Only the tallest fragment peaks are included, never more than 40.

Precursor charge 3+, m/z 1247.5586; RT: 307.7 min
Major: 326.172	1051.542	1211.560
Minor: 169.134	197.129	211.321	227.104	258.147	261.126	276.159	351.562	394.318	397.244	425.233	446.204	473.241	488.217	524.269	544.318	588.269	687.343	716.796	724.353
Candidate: VPEVFDC[+57.0215]WFESGSMPYGQIHYPFENAETFEK - 0.90
Theoretical neutral mass: 3739.6276 Da
Precursor error: +7.1 ppm
Intensity explained: 84%
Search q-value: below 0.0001
Neutral mass: 3739.654 Da
Stretches of unproven order: V1-P2, F5-D6, C7-Y21, P22-N25, A26-E27, T28-F29, E30-K31
What each peak is:
a2: 169.134
b2: 197.129
internal PE: 227.104
y2-18: 258.147
internal PY: 261.126
y2: 276.159
b3: 326.172
a4: 397.244
b4: 425.233
internal PYGQ: 446.204
internal PEVF: 473.241
internal PFEN: 488.217
y4: 524.269
internal PEVFD: 588.269
b6: 687.343
y6: 724.353
y10: 1211.560

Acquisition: Organisms in this study: Homo sapiens and Toxoplasma gondii RH. Sample conditions: strain: RH AP2XII-1 mAID / AP2XI-2 mAID; material: infected human foreskin fibroblast cells; genotype: AP2XII-1 and AP2XI-2 conditional double knockdown (auxin-inducible degron); treatment: indole-3-acetic acid (AP2 depletion); time: 48 h; medium: DMEM with 10% fetal bovine serum. The digest was prepared with trypsin. The peptides were measured on Q Exactive HF.